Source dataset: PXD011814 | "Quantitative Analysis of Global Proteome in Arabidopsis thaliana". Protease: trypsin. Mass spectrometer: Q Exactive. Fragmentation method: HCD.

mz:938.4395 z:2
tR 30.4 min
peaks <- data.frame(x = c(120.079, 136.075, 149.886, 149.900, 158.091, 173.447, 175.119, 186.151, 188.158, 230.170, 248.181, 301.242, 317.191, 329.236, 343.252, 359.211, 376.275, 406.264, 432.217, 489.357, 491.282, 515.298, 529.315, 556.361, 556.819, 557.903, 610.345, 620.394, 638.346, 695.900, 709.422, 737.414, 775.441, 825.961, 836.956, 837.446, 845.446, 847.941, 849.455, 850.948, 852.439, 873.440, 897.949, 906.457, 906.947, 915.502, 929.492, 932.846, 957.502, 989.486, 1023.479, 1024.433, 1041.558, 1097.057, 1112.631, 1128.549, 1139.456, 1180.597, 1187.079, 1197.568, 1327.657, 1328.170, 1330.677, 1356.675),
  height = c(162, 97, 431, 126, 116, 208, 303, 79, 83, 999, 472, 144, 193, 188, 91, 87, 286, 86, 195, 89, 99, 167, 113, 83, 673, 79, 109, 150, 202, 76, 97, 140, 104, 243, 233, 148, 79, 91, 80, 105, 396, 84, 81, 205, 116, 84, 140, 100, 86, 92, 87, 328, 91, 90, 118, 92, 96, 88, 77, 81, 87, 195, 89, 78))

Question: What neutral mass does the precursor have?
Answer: The expression (m/z − 1.00728) × 2 evaluates to 1874.864 Da.

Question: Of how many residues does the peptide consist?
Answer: Peptide length = 15 residues.

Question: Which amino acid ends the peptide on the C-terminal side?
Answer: R, arginine.

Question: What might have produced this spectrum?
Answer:
* (+229.16)-GFGFVN(+0.98)FENSDDAAR (prob. 99%)

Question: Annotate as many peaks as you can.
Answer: y1 +R = 175.119 | y3 +AA = 317.191 | y4 +D = 432.217 | y9 = 1024.433 | y10 +N(+0.98) = 1139.456 | b3 +(+229.16)-GFG = 491.282 | b4 +F = 638.346 | b5 +V = 737.414 | b6 +N(+0.98) = 852.439 | b8 +FE = 1128.549 | y1-NH3 = 158.091 | a2 = 406.264 | a5 = 709.422 | imm F = 120.079 | intact tag = 230.170

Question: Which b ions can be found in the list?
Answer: b3, b4, b5, b6 and b8.

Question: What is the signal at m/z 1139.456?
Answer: m/z 1139.456 is identified as y10, representing the last 10 residues (NFENSDDAAR), charge 1+.